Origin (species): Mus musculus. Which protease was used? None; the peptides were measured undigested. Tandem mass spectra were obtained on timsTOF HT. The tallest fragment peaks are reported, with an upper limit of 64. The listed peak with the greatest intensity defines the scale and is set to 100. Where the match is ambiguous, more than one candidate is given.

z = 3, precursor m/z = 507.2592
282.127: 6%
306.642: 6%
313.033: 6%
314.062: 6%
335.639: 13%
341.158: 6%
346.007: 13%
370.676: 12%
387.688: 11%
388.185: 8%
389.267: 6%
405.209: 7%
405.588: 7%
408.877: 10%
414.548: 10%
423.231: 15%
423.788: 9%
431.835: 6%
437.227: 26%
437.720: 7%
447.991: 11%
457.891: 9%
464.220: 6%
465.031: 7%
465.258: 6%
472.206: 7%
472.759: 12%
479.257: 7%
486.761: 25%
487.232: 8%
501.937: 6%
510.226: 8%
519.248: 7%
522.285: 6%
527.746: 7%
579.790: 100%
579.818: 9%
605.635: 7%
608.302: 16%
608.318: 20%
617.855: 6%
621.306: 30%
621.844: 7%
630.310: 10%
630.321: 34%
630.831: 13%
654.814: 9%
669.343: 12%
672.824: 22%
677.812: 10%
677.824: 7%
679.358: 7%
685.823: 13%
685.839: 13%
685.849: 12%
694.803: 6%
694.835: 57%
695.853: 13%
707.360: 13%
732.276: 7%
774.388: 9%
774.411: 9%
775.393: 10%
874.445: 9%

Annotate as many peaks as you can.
{"b7": 774.388, "b7++": 387.688, "b8++ +V": 437.227, "b9++ +V": 486.761, "b10++ +A": 522.285, "b11++ +D": 579.790, "b12++ +T": 630.321, "b13++ +E": 694.835, "b12-H2O++": 621.306, "b13-H2O++": 685.839}

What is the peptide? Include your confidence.
GHSARQHVVADTEL
Match confidence: 99%
Could also be: none

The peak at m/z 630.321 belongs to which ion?
The annotation at m/z 630.321 is b12++, which stands for the first 12 residues (GHSARQHVVADT), charge 2+.

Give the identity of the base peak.
The peak at m/z 579.790 is the ion b11++, which here means the first 11 residues (GHSARQHVVAD), charge 2+.